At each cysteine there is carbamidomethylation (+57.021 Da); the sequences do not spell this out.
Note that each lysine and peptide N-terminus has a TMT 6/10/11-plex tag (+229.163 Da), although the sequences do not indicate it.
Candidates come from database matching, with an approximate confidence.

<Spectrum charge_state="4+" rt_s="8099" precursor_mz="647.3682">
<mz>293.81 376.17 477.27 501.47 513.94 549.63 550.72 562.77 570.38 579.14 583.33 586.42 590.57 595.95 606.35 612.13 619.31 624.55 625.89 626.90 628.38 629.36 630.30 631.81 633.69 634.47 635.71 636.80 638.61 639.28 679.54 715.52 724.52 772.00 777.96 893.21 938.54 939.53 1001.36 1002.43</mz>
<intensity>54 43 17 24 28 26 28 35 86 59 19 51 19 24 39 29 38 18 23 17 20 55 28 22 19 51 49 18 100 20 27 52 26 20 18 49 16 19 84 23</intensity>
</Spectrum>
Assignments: b16²⁺ 1001.36; y3²⁺ 293.81; y3 586.42; b14²⁺ 893.21; y1 376.17; b7²⁺ 513.94; b10²⁺ 679.54; y11²⁺ 724.52; y12-H2O²⁺ 772.00
Candidate sequences: {"ILQEAQNLM[Oxidation]ALTNVDTPLK": 0.60, "anything else": 0.40}

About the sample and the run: Taxon: Homo sapiens. Sample conditions: fraction: 17. Protease used: trypsin. Run on Orbitrap Fusion Lumos, fragmented with CID. Fragment m/z values are accurate only to about 0.5.